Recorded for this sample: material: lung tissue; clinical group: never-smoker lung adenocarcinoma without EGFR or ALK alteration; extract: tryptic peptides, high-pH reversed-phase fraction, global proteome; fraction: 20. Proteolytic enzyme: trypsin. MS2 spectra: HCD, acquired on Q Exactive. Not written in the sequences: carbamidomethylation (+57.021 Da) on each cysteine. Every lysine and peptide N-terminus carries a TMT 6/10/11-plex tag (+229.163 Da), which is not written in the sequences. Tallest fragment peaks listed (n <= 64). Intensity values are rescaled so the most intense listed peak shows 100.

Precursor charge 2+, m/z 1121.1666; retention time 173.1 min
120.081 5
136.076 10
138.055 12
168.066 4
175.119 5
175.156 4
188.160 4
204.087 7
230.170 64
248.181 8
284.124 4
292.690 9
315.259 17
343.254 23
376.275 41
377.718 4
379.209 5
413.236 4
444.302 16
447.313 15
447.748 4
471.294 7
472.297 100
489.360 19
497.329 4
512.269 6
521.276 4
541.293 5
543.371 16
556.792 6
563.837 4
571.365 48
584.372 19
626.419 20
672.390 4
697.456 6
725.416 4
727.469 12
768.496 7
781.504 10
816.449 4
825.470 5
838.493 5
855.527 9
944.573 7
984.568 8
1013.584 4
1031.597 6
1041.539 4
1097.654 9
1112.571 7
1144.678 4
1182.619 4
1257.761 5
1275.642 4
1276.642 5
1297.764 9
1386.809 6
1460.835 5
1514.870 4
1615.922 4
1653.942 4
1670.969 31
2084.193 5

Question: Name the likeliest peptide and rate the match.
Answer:
1. IEVPLYSLLEQTHLK - 99%

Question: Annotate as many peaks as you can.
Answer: 376.28 -> y(1) | 489.36 -> y(2) | 626.42 -> y(3) | 727.47 -> y(4) | 855.53 -> y(5) | 984.57 -> y(6) | 1097.65 -> y(7) | 1297.76 -> y(9) | 1460.84 -> y(10) | 1670.97 -> y(12) | 343.25 -> b(1) | 472.30 -> b(2) | 571.37 -> b(3) | 781.50 -> b(5) | 944.57 -> b(6) | 1031.60 -> b(7) | 1144.68 -> b(8) | 1257.76 -> b(9) | 1386.81 -> b(10) | 1514.87 -> b(11) | 1615.92 -> b(12) | 838.49 -> y(5)-NH3 | 1653.94 -> y(12)-NH3 | 1013.58 -> b(7)-H2O | 315.26 -> a(1) | 444.30 -> a(2) | 543.37 -> a(3) | 136.08 -> imm(Y) | 230.17 -> whole tag

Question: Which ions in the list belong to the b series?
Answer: b1, b2, b3, b5, b6, b7, b8, b9, b10, b11 and b12.

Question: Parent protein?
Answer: Heat shock protein 105 kDa (HSPH1, Q92598), residues 317 to 331.

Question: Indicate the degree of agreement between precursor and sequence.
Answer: A theoretical m/z of 1121.1666 puts the error at 0.0 ppm.